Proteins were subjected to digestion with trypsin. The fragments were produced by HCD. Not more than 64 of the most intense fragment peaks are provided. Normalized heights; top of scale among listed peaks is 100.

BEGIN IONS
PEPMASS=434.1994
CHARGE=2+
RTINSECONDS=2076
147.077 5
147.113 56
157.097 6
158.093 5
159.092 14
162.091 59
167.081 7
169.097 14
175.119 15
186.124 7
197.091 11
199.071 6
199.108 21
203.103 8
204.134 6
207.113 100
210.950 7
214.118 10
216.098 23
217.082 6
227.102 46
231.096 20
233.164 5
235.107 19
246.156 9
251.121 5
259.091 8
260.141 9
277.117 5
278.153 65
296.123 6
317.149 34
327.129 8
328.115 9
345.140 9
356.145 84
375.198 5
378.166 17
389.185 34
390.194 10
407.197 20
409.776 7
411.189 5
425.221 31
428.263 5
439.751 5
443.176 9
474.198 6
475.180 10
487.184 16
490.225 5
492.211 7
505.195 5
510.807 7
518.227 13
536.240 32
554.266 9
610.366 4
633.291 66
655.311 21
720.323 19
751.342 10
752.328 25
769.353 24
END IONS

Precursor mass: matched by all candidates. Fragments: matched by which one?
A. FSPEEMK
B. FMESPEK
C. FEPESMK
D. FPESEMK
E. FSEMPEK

A
b and y ions with a match: 8 for A, 2 for B, 4 for C, 4 for D and 5 for E.

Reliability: almost certain
Marked peaks: {"207.113": "a2+", "356.145": "internal-PEE", "633.291": "y5+", "278.153": "y2+", "147.113": "y1+", "317.149": "y5++", "389.185": "y3-H2O+", "536.240": "y4+", "407.197": "y3+", "720.323": "y6+", "235.107": "b2+", "487.184": "internal-PEEM", "518.227": "y4-H2O+", "443.176": "internal-SPEE", "260.141": "y2-H2O+"}